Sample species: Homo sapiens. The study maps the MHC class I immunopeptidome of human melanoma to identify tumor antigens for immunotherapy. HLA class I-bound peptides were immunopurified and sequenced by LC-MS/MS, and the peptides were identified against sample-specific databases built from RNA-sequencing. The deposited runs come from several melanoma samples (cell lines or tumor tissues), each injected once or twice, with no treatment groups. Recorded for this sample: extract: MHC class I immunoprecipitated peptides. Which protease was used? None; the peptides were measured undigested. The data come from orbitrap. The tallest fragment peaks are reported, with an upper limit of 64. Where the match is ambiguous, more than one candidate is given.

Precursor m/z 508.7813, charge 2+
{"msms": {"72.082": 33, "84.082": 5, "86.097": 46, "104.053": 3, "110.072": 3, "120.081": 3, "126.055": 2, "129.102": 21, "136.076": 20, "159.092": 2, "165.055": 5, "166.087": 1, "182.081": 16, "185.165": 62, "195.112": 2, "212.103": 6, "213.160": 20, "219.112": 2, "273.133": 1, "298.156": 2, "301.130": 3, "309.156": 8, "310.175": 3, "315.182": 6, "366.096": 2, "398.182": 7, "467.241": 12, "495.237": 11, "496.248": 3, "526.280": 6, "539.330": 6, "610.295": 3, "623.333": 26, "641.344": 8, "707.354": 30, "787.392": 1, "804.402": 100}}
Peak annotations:
72.08 → immonium V
84.08 → immonium K-NH3
86.10 → immonium L/I
136.08 → immonium Y
159.09 → immonium W
182.08 → y1
185.17 → a2
195.11 → int PP
212.10 → int PN
213.16 → b2
273.13 → int NW-CO
301.13 → int NW
309.16 → int PPN
310.18 → y2
315.18 → int WK
398.18 → int PNW
495.24 → int PPNW
496.25 → y3
526.28 → int PNWK
610.30 → y4
623.33 → int PPNWK
707.35 → y5
804.40 → y6
First choice: VLPPNWKY
Reliability: 99%
Not ruled out: none found
Molecular formula: C51H73N11O11 | Calculated mass: 1015.5491 Da | Bond coverage: 6 of 7 | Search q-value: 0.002 | Source protein: Small ribosomal subunit protein uS15 (RPS13, P62277) | Protein positions: 134-141 | Organism: Homo sapiens | Residues the ladder does not order: V1-L2